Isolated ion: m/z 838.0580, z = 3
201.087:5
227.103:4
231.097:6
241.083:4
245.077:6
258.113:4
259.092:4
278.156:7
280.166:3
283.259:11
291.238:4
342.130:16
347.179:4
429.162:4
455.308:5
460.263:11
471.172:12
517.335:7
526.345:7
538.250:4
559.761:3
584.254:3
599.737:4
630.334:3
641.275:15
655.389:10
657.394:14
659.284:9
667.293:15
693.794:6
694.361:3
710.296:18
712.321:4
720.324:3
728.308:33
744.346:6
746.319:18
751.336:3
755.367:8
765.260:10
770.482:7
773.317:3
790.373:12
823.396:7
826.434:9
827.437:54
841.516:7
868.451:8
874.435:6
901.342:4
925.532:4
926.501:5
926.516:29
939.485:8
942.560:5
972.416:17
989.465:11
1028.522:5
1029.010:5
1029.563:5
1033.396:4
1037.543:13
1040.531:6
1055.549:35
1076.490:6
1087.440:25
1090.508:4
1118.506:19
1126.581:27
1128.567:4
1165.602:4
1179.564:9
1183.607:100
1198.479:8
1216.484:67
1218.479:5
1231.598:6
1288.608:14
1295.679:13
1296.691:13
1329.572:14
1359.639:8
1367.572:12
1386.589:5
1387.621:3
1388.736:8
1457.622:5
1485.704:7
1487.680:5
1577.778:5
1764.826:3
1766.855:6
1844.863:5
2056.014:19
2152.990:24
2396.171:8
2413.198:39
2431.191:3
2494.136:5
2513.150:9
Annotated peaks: 201.087 is AE internal, 227.103 is PE internal, 245.077 is ED internal, 278.156 is b2, 283.259 is y2, 342.130 is PED internal, 347.179 is b3-H3PO4, 429.162 is SPED internal, 455.308 is y4, 460.263 is b4-H3PO4, 471.172 is PEDE internal, 526.345 is y5, 559.761 is b10-H3PO4²⁺, 584.254 is PEDEL internal, 599.737 is b10-H2O²⁺, 641.275 is b5-H2O, 655.389 is y6, 659.284 is b5, 693.794 is b12²⁺, 728.308 is b6-H2O, 746.319 is b6, 827.437 is y8, 874.435 is b8-H3PO4, 926.501 is y9, 972.416 is b8, 989.465 is b9-H3PO4, 1037.543 is y10-H2O, 1055.549 is y10, 1087.440 is b9, 1118.506 is b10-H3PO4, 1126.581 is y11, 1165.602 is y12-H2O, 1183.607 is y12, 1198.479 is b10-H2O, 1216.484 is b10, 1231.598 is b11-H3PO4, 1288.608 is b12-H3PO4, 1296.691 is y13, 1329.572 is b11, 1386.589 is b12, 1457.622 is b13, 1766.855 is y17
Peptide: R[+6.0201]DS[+79.9663]LTSPEDELGAEVGDEAGDK[+4.0251]K[+4.0251]
How sure: firm, 98%
Other possibilities: none found
Chemical formula: C92[13C]6H153[2H]8N28O46P
Precursor error: -1.6 ppm
Explained intensity: 59%
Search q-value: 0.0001
Protein match: Protein FAM171A2 (FAM171A2, A8MVW0)
Protein positions: 787-809
Measured neutral mass: 2511.152 Da

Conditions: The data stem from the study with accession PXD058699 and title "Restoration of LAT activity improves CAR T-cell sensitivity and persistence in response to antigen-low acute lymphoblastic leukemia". The sample was sourced from Homo sapiens. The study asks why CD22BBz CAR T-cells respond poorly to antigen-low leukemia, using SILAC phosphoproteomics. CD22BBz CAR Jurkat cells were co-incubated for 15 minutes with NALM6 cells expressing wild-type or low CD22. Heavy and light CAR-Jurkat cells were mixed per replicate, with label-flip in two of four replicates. The proteins underwent trypsin digestion. Spectra from Q Exactive HF-X. Where isotope peaks gave a fragment's charge, it was converted to its singly charged m/z.